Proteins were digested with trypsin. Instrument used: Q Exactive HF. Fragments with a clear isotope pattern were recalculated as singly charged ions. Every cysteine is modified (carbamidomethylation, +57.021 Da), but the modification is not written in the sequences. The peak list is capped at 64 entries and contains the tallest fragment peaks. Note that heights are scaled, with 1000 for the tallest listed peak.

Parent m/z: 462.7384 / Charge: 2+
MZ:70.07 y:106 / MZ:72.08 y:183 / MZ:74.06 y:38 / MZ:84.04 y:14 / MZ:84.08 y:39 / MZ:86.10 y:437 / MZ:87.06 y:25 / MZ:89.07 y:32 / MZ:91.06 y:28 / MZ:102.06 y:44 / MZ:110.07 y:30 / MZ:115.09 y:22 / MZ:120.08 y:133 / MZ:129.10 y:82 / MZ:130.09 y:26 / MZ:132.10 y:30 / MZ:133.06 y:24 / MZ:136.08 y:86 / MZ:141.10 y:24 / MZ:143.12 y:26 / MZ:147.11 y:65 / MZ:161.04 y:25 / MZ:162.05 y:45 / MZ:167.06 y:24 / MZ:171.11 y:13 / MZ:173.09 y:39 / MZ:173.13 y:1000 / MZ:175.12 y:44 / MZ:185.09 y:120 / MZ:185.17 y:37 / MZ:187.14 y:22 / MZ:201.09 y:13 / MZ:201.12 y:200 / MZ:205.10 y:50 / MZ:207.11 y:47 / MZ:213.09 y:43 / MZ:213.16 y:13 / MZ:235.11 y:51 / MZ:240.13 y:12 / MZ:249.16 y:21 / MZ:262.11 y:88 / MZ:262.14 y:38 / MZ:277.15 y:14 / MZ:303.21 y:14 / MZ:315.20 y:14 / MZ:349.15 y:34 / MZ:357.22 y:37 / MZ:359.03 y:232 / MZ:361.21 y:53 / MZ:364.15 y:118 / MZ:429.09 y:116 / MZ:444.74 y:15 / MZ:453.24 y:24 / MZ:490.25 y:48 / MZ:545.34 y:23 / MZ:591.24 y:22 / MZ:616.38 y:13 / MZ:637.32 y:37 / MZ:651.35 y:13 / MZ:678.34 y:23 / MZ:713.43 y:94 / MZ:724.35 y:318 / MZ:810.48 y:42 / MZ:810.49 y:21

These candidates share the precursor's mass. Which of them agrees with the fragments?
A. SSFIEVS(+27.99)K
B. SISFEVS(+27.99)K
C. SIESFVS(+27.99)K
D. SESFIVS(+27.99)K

Select B (SISFEVS(+27.99)K). The number of matched b and y ions is 4 for A, 7 for B, 5 for C and 3 for D.

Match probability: 90%
Marked peaks:
- 147.11: y1+
- 262.14: y2+
- 361.21: y3+
- 490.25: y4+
- 637.32: y5+
- 724.35: y6+
- 201.12: b2+
- 129.10: y1-H2O+
- 130.09: y1-NH3+
- 173.13: a2+
- 207.11: int(SF-CO)
- 235.11: int(SF)
- 364.15: int(SFE)
- 72.08: imm V
- 84.04: imm E-H2O
- 84.08: imm K-NH3
- 86.10: imm L/I
- 102.06: imm E
- 120.08: imm F